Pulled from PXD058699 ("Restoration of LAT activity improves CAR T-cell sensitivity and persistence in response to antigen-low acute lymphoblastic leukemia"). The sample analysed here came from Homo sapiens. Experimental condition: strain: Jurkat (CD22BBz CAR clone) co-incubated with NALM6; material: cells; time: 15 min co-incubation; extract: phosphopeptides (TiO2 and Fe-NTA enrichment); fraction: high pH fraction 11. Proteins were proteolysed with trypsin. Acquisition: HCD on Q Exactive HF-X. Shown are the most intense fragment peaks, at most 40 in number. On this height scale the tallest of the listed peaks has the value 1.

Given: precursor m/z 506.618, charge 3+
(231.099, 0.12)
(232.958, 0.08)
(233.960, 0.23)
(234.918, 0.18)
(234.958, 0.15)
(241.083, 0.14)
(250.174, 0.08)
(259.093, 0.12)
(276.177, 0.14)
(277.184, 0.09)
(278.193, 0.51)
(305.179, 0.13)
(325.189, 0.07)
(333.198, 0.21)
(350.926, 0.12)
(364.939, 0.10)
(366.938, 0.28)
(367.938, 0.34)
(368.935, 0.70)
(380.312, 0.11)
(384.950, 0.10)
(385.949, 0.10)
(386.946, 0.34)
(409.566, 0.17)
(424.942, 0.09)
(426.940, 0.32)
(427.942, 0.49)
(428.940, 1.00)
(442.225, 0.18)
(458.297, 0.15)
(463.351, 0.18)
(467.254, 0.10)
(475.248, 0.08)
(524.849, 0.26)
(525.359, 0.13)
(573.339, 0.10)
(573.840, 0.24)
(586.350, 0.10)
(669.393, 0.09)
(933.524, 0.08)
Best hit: EEIPVQEK[Label:2H(4)]T[Phospho]PK[Label:2H(4)]K[Label:2H(4)]
Match probability: 0.80
Annotated peaks:
(231.099, 0.12) [a2]
(232.958, 0.08) [?]
(233.960, 0.23) [?]
(234.918, 0.18) [?]
(234.958, 0.15) [?]
(241.083, 0.14) [b2-H2O]
(250.174, 0.08) [?]
(259.093, 0.12) [b2]
(276.177, 0.14) [?]
(277.184, 0.09) [?]
(278.193, 0.51) [?]
(305.179, 0.13) [?]
(325.189, 0.07) [?]
(333.198, 0.21) [?]
(350.926, 0.12) [?]
(364.939, 0.10) [?]
(366.938, 0.28) [?]
(367.938, 0.34) [?]
(368.935, 0.70) [?]
(380.312, 0.11) [y3]
(384.950, 0.10) [?]
(385.949, 0.10) [?]
(386.946, 0.34) [?]
(409.566, 0.17) [?]
(424.942, 0.09) [?]
(426.940, 0.32) [?]
(427.942, 0.49) [?]
(428.940, 1.00) [?]
(442.225, 0.18) [?]
(458.297, 0.15) [?]
(463.351, 0.18) [y4-H3PO4]
(467.254, 0.10) [?]
(475.248, 0.08) [?]
(524.849, 0.26) [y9-H3PO4(2+)]
(525.359, 0.13) [?]
(573.339, 0.10) [?]
(573.840, 0.24) [y9(2+)]
(586.350, 0.10) [?]
(669.393, 0.09) [?]
(933.524, 0.08) [y7-NH3]